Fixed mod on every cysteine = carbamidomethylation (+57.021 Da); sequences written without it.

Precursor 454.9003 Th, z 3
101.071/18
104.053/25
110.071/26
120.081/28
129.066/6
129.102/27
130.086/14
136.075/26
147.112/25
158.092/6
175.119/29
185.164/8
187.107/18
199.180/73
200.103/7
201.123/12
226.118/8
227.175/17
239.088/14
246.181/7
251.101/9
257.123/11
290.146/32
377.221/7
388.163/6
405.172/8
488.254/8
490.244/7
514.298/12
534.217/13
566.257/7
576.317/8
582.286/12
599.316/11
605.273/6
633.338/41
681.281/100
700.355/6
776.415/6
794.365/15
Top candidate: DKLQNMGAQMVK
Reliability: near certain, 99%
Mods: none | Error: -0.3 ppm | Intensity explained: 32% | Backbone bonds with an ion: 6 of 11 | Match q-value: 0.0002 | Neutral mass: 1361.679 Da | Stretches of unproven order: D1-N5, A8-Q9
Labelled peaks: 633.338 = y6, 129.102 = y1-H2O, 104.053 = M immonium, 147.112 = y1, 101.071 = Q immonium, 130.086 = y1-NH3, 582.286 = b5-NH3, 257.123 = internal-GAQ, 599.316 = b5, 576.317 = y5, 488.254 = y4-NH3, 226.118 = b2-H2O, 246.181 = y2, 377.221 = y3, 388.163 = internal-MGAQ

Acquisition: Proteolysis: trypsin. These are HCD spectra acquired on Q Exactive HF.